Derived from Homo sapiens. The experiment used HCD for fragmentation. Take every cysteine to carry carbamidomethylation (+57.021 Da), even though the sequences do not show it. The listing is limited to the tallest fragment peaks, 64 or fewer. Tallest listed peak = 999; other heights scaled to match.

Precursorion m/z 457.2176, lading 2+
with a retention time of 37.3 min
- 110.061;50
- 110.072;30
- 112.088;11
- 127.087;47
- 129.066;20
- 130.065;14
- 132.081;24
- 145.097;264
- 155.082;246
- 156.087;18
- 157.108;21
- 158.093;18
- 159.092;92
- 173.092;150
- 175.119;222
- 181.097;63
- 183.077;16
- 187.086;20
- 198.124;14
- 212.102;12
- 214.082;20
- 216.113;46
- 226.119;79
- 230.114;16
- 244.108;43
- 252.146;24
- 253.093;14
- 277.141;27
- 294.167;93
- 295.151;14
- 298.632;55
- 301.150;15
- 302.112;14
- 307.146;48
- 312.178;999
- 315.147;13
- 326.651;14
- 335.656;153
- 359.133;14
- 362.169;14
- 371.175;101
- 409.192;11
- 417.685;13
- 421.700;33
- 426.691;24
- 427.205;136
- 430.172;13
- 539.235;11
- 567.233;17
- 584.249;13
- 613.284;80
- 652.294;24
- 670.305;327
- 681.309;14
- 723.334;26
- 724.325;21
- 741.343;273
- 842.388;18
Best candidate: ATAGWDHR
Match confidence: 0.99
Mods: none; Elemental formula: C39H56N14O12; Share of listed intensity explained: 90%; Order not shown by the fragments: none
Fragment matches:
- 110.061;50 <unknown>
- 110.072;30 <imm. H>
- 112.088;11 <imm. R-NH3>
- 127.087;47 <unknown>
- 129.066;20 <internal AG>
- 130.065;14 <unknown>
- 132.081;24 <unknown>
- 145.097;264 <a2>
- 155.082;246 <b2-H2O>
- 156.087;18 <unknown>
- 157.108;21 <y1-H2O>
- 158.093;18 <y1-NH3>
- 159.092;92 <imm. W>
- 173.092;150 <b2>
- 175.119;222 <y1>
- 181.097;63 <unknown>
- 183.077;16 <unknown>
- 187.086;20 <unknown>
- 198.124;14 <unknown>
- 212.102;12 <internal TAG-H2O>
- 214.082;20 <unknown>
- 216.113;46 <internal GW-CO>
- 226.119;79 <b3-H2O>
- 230.114;16 <internal TAG>
- 244.108;43 <internal GW>
- 252.146;24 <unknown>
- 253.093;14 <internal DH>
- 277.141;27 <unknown>
- 294.167;93 <y2-H2O>
- 295.151;14 <y2-NH3>
- 298.632;55 <y4-NH3++>
- 301.150;15 <b4>
- 302.112;14 <internal WD>
- 307.146;48 <y4++>
- 312.178;999 <y2>
- 315.147;13 <internal AGW>
- 326.651;14 <y5-H2O++>
- 335.656;153 <y5++>
- 359.133;14 <internal GWD>
- 362.169;14 <y6-H2O++>
- 371.175;101 <y6++>
- 409.192;11 <y3-H2O>
- 417.685;13 <unknown>
- 421.700;33 <y7++>
- 426.691;24 <unknown>
- 427.205;136 <y3>
- 430.172;13 <internal AGWD>
- 539.235;11 <unknown>
- 567.233;17 <unknown>
- 584.249;13 <b6-H2O>
- 613.284;80 <y4>
- 652.294;24 <y5-H2O>
- 670.305;327 <y5>
- 681.309;14 <unknown>
- 723.334;26 <y6-H2O>
- 724.325;21 <unknown>
- 741.343;273 <y6>
- 842.388;18 <y7>